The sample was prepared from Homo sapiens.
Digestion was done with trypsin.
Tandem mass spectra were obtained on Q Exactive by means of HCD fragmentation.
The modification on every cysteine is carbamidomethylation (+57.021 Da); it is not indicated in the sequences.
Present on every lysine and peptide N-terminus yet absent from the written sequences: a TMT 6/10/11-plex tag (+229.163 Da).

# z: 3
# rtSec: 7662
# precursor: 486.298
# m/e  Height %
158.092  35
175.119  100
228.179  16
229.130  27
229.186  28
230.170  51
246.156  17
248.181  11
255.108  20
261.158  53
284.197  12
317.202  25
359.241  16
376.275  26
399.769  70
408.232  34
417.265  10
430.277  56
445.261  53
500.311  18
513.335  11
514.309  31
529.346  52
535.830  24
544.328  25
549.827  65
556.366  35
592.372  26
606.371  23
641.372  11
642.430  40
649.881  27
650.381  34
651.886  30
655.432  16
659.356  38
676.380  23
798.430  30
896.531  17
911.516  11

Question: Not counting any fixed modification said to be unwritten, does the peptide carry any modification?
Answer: No modification to report.

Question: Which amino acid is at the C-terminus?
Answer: R (arginine).

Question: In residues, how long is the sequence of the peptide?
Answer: 11 residues long.

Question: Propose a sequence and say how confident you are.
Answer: SQVDRLVALAR (prob. 0.99)

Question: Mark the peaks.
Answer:
158.092: y1-NH3
175.119: y1
229.130: y2-NH3
230.170: tag ion
246.156: y2
284.197: internal LVA
317.202: b1
359.241: y3
399.769: y7^2
408.232: b5^2
417.265: a2
430.277: y4
445.261: b2
514.309: b7^2
529.346: y5
544.328: b3
549.827: b8^2
606.371: b9^2
642.430: y6
659.356: b4
798.430: b5-NH3
896.531: y8-NH3
911.516: b6-NH3